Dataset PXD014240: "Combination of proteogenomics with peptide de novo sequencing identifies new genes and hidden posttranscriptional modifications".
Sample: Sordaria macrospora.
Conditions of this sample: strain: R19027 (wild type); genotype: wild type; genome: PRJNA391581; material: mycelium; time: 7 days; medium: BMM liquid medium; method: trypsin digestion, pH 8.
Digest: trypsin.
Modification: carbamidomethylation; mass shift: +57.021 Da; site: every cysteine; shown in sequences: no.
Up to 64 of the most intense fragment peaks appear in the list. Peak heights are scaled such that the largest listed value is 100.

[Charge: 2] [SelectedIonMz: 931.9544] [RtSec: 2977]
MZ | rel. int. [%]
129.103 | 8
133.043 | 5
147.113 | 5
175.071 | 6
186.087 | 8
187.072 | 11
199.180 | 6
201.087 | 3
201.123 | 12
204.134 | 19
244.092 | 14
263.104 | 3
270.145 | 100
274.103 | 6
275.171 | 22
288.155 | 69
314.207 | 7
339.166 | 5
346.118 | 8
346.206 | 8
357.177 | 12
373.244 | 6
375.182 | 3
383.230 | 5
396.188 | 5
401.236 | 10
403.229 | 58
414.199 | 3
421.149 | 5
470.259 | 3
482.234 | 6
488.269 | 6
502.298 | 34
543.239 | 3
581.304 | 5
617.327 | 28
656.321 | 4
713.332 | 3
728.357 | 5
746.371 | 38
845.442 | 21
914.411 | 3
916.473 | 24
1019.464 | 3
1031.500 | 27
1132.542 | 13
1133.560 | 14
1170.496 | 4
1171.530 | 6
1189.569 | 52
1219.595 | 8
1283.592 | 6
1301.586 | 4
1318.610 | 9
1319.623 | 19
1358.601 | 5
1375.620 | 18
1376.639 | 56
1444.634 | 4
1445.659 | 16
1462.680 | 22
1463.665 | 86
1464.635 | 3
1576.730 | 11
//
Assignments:
- 129.103: y1-H2O
- 147.113: y1
- 175.071: b2
- 187.072: GE internal
- 201.123: SL internal
- 204.134: y2
- 244.092: GEG internal
- 270.145: b3-H2O
- 274.103: SGE internal
- 275.171: y3
- 288.155: b3
- 314.207: SLL internal
- 346.206: y4
- 373.244: a4
- 383.230: b4-H2O
- 401.236: b4
- 403.229: y5
- 470.259: b5-H2O
- 488.269: b5
- 502.298: y6
- 617.327: y7
- 656.321: b7-H2O
- 728.357: y8-H2O
- 746.371: y8
- 845.442: y9
- 916.473: y10
- 1031.500: y11
- 1132.542: y12
- 1189.569: y13
- 1301.586: y14-NH3
- 1318.610: y14
- 1358.601: y15-NH3
- 1375.620: y15
Top candidate: SSLLSGEGTDAVEDVGAAGK
Probability: 99%
Close rivals: none found
Modifications: none; Elemental formula: C76H127N21O33; Monoisotopic mass: 1861.8905 Da; Precursor mass error: +2.0 ppm; Bond coverage: 18 of 19; Source protein: Uncharacterized protein (SMACR_03133, A0A8S9A2A4); Residues: 295-314; Organism: Sordaria macrospora; Precursor neutral mass: 1861.894 Da